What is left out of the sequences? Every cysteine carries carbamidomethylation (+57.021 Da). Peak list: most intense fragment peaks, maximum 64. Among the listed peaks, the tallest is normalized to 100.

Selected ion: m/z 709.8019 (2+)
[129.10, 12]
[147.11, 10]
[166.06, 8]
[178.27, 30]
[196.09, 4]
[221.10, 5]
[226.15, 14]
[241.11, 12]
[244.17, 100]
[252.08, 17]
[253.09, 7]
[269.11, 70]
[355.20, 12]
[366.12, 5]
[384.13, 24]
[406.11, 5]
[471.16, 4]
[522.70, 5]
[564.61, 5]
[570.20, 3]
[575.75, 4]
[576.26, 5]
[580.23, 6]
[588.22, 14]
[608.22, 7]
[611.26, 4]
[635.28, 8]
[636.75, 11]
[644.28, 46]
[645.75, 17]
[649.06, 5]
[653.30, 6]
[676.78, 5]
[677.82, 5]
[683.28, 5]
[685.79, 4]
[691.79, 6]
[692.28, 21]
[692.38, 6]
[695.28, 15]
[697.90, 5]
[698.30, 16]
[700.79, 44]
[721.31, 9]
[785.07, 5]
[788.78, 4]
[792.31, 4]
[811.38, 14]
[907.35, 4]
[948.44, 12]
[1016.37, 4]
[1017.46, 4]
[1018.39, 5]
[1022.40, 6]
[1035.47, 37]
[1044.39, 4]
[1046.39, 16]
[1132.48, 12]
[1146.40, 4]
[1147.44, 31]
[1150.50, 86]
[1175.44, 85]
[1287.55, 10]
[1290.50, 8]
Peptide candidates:
#1 MHDSHLSSEEPK with a sodium ion in place of a proton (+21.982 Da); the site is not settled (probable)
From protein: Amino acid transporter (SLC1A2, A0A8I5NR44)
Residues: 54-65
Precursor neutral mass: 1417.589 Da
Interpreted peaks: y1-18 = 129.10, y1 = 147.11, y2-18 = 226.15, a2 = 241.11, y2 = 244.17, internal-HD = 253.09, b2 = 269.11, y3-18 = 355.20, b3-18 = 366.12, b3 = 384.13, b4 = 471.16, y10^2+ = 575.75, y10^2+ M+1 = 576.26, a5 = 580.23, b10^2+ = 588.22, b5 = 608.22, y5 = 611.26, y11-18^2+ = 635.28, b11^2+ = 636.75, y11^2+ = 644.28, y6 = 698.30, prec-18^2+ = 700.79, b6 = 721.31, y7 = 811.38, y8 = 948.44, y9-18 = 1017.46, y9 = 1035.47, b9 = 1046.39, y10-18 = 1132.48, a10 = 1147.44, y10 = 1150.50, b10 = 1175.44, y11 = 1287.55

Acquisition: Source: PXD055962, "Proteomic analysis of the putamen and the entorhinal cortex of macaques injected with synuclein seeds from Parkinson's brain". Recorded for this sample: organism: Papio (baboon). Digested with trypsin. MS instrument: Orbitrap Fusion Lumos | fragmentation: HCD.